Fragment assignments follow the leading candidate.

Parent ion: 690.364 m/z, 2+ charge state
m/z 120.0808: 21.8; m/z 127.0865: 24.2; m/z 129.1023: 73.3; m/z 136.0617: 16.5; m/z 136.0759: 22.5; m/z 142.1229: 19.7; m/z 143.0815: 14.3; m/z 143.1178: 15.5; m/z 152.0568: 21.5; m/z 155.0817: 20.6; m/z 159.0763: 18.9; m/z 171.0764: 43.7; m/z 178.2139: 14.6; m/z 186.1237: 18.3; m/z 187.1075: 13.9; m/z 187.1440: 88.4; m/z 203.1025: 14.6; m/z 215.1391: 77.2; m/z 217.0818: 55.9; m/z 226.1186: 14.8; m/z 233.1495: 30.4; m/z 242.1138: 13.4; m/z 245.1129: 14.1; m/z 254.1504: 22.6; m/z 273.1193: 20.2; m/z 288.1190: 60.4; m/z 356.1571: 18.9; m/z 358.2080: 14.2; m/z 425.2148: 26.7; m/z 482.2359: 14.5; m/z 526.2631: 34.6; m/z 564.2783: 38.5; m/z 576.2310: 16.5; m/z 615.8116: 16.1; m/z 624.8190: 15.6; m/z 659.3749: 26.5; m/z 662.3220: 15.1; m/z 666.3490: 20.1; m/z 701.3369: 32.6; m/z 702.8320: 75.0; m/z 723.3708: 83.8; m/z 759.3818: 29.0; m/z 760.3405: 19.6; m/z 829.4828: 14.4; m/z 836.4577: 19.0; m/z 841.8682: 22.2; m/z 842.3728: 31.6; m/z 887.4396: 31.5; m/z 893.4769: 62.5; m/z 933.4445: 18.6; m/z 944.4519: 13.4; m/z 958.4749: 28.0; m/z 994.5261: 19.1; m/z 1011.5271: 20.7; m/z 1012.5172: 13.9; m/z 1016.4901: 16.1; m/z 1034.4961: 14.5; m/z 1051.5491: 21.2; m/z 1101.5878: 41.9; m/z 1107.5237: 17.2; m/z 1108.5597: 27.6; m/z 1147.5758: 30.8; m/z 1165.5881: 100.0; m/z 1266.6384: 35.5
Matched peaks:
y2 +TL	233.15
y6	666.35
y7 +G	723.37
y8 +L	836.46
y9 +G	893.48
y10 +T	994.53
y11 +G	1051.55
y12 +G	1108.56
y13 +G	1165.59
y14 +T	1266.64
b2 +IT	215.14
b13	1147.58
b14++ +T	624.82
y7-CH4SO	659.37
y9-CH4SO	829.48
y13-CH4SO	1101.59
b3-H2O	254.15
b7-H2O	526.26
b14-H2O++	615.81
a2	187.14
internal TGGG	273.12
Peptide call: ITGGGTGLGKGM(ox)TTL (prob. 0.99)
Elemental formula: C57H102N16O21S
Calculated mass: 1378.7126 Da
Protein: 2,4-dienoyl-CoA reductase [(3E)-enoyl-CoA-producing], mitochondrial (DECR1, Q16698)
Location: 64-78
Protein's organism: Homo sapiens
Order not fixed by the main ion series: K10-T13

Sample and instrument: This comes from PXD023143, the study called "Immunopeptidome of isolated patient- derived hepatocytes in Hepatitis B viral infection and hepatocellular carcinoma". Material from Homo sapiens was analysed. Recorded for this sample: extract: HLA-I bound peptides (immunoprecipitation). Enzyme: none (no digestion step). The instrument was Orbitrap Fusion Lumos, and the fragmentation method was HCD.